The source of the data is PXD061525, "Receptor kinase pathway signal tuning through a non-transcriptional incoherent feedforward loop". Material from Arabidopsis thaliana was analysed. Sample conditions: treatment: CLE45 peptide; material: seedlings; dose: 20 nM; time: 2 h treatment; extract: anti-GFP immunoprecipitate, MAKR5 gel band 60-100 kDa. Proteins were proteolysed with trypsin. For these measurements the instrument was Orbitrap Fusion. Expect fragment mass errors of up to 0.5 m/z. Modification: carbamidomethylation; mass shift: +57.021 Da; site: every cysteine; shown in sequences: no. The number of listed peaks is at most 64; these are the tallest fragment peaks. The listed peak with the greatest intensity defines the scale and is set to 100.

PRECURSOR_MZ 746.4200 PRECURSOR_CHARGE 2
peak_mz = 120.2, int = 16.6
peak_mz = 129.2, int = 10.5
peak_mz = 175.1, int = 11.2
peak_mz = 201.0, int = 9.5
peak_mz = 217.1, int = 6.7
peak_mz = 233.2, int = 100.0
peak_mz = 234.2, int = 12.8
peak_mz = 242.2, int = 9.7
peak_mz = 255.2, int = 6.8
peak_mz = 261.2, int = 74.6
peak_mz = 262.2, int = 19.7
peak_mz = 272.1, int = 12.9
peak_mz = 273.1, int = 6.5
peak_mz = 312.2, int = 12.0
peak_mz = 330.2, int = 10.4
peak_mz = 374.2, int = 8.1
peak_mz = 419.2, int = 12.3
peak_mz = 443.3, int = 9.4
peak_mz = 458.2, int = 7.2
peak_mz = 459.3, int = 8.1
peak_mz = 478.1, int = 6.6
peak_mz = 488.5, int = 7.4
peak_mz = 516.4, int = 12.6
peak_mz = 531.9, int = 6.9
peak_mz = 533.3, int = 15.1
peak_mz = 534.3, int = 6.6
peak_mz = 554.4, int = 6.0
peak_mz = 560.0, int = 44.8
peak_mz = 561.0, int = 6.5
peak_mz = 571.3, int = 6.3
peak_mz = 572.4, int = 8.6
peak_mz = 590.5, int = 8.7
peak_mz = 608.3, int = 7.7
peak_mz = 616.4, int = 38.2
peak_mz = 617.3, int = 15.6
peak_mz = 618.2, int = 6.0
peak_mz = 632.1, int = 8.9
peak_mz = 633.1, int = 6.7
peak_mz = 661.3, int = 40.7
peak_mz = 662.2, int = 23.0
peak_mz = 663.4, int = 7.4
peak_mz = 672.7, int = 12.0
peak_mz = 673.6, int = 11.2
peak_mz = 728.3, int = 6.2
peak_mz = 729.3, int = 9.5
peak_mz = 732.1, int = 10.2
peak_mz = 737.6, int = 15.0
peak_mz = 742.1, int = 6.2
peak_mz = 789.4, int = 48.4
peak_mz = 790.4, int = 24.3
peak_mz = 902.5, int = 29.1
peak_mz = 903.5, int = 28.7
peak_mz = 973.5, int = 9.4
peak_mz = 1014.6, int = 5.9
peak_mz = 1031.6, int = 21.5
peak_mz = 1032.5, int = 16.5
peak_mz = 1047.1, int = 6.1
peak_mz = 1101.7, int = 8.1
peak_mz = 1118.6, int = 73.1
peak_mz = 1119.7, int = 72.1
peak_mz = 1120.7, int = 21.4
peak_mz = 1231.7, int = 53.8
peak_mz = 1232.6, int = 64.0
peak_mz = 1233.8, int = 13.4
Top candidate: FIISEIKQNFPR (99%)
Modifications: none
Molecular formula: C70H110N18O18
Calculated mass: 1490.8245 Da
Precursor mass error: +0.6 ppm
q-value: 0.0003
Peak annotations:
233.2 a2
261.2 b2
1118.6 y9
1231.7 y10
789.4 y6
560.0 y9^2+
661.3 y5
616.4 y10^2+
902.5 y7
790.4 y6 isotope
662.2 y5 isotope
1031.6 y8
1032.5 y8 isotope
533.3 y4
737.6 prec-18^2+
272.1 y2
516.4 y8^2+
419.2 y3
175.1 y1
443.3 b4-18
572.4 b5-18
374.2 b3
255.2 y2-17
534.3 y4 isotope
1014.6 y8-17